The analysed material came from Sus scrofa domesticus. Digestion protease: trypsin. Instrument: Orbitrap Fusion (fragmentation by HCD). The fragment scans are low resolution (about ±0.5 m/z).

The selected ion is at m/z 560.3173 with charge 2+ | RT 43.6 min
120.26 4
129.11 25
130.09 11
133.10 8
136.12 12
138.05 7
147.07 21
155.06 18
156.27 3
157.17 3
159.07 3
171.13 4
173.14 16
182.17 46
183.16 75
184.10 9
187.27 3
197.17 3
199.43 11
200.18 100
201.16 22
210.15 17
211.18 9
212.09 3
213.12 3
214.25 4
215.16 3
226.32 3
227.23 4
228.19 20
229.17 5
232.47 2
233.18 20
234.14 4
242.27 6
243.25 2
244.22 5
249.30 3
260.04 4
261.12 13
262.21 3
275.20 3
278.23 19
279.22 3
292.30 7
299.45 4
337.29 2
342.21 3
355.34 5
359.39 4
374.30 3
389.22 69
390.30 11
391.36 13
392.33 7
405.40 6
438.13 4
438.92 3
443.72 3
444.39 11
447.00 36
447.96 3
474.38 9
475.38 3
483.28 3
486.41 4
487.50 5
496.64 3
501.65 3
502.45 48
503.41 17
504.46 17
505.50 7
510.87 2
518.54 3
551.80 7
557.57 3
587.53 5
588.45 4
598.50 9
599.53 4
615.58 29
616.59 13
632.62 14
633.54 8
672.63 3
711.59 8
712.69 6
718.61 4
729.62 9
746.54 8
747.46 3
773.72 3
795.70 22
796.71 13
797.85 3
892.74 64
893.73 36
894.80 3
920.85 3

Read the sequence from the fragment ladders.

The neutral mass calculated from the precursor m/z 560.3173 and charge 2+ is 1118.620 Da.

Beginning at water plus a proton (19.018), read the y ions from the C-terminus:
y1 147.07: +128.05 = K/Q
y2 278.23: +131.16 = M
y3 391.36: +113.13 = L/I
y4 504.46: +113.10 = L/I
y5 632.62: +128.16 = K/Q
y6 795.70: +163.08 = Y
y7 892.74: +97.04 = P
From the last y ion to the whole peptide (MH+): 226.89 = a gap consistent with A + R, or K/Q + V, or L/I + N

Reading the b ions from the N-terminus, with a proton (1.007) as the start:
b2 228.19: +227.18 = a gap consistent with A + R, or K/Q + V, or L/I + N
b 729.62: +501.43 = an unassigned stretch
Delta (MH+ - H2O - last b): 372.00 = maybe W + W

These singly charged ions give only part of the sequence: [227.18]PY(K/Q)LLM(K/Q). L is written for L/I.

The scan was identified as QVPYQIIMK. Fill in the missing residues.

- QV: calculated 227.127, observed 227.18
Its calculated mass is 1118.616 Da, and the precursor gives 1118.620.

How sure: very high, 99%
Ions assigned: y1-H2O+ 129.11, imm Y 136.12, y1+ 147.07, a2+ 200.18, b2-H2O+ 210.15, b2+ 228.19, y2+ 278.23, y3-NH3+ 374.30, y3+ 391.36, y7++ 447.00, y4+ 504.46, y4+ isotope 505.50, b5-H2O+ 598.50, y5+ 632.62, b6-H2O+ 711.59, b6+ 729.62, y6+ 795.70, y6+ isotope 796.71, y7+ 892.74, y7+ isotope 893.73